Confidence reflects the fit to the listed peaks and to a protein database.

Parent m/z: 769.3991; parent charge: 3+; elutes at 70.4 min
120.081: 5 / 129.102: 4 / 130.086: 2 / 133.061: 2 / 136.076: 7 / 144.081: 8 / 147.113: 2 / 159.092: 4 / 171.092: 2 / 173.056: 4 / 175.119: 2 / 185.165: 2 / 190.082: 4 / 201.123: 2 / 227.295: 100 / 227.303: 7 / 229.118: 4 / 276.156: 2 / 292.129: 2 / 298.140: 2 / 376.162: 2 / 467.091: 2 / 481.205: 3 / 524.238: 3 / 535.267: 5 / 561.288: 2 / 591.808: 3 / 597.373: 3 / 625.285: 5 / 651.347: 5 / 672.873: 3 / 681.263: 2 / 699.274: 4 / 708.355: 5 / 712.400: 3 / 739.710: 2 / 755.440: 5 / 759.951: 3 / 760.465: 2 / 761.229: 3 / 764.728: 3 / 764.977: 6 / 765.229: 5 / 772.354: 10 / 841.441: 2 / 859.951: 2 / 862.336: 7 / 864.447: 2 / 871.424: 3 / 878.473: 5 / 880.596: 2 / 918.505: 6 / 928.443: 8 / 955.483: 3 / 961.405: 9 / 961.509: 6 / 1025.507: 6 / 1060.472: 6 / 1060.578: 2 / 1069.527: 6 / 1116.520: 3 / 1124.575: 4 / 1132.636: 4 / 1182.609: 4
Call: RVEVLDENNLVM[+15.9949]NLEFSIR, probability 99%
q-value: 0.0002
Protein match: Secreted phosphoprotein 24 (SPP2, Q13103)
Location: 70-88
Organism: Homo sapiens
Measured neutral mass: 2305.175 Da
Explained peaks:
120.081: 5 <b(2)-17^2> / 129.102: 4 <none> / 130.086: 2 <none> / 133.061: 2 <none> / 136.076: 7 <none> / 144.081: 8 <none> / 147.113: 2 <none> / 159.092: 4 <none> / 171.092: 2 <none> / 173.056: 4 <none> / 175.119: 2 <y(1)> / 185.165: 2 <none> / 190.082: 4 <none> / 201.123: 2 <none> / 227.295: 100 <none> / 227.303: 7 <none> / 229.118: 4 <none> / 276.156: 2 <none> / 292.129: 2 <none> / 298.140: 2 <none> / 376.162: 2 <none> / 467.091: 2 <none> / 481.205: 3 <none> / 524.238: 3 <none> / 535.267: 5 <b(9)^2> / 561.288: 2 <none> / 591.808: 3 <b(10)^2> / 597.373: 3 <b(5)> / 625.285: 5 <none> / 651.347: 5 <y(5)> / 672.873: 3 <none> / 681.263: 2 <none> / 699.274: 4 <none> / 708.355: 5 <none> / 712.400: 3 <b(6)> / 739.710: 2 <none> / 755.440: 5 <none> / 759.951: 3 <none> / 760.465: 2 <none> / 761.229: 3 <none> / 764.728: 3 <none> / 764.977: 6 <none> / 765.229: 5 <none> / 772.354: 10 <none> / 841.441: 2 <b(7)> / 859.951: 2 <none> / 862.336: 7 <none> / 864.447: 2 <none> / 871.424: 3 <none> / 878.473: 5 <y(7)> / 880.596: 2 <none> / 918.505: 6 <none> / 928.443: 8 <none> / 955.483: 3 <b(8)> / 961.405: 9 <none> / 961.509: 6 <y(8)-64> / 1025.507: 6 <y(8)> / 1060.472: 6 <none> / 1060.578: 2 <y(9)-64> / 1069.527: 6 <b(9)> / 1116.520: 3 <none> / 1124.575: 4 <y(9)> / 1132.636: 4 <none> / 1182.609: 4 <b(10)>
Probable co-eluting peptide: AGYLTLYGIEALPR (2+), giving 292.129 b(3) | 755.440 y(7) | 918.505 y(8) | 1132.636 y(10)

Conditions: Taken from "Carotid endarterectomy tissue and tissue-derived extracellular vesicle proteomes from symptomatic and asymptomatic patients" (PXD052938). The sample material stems from Homo sapiens. Digested with trypsin. Instrument: Orbitrap Exploris 480, HCD.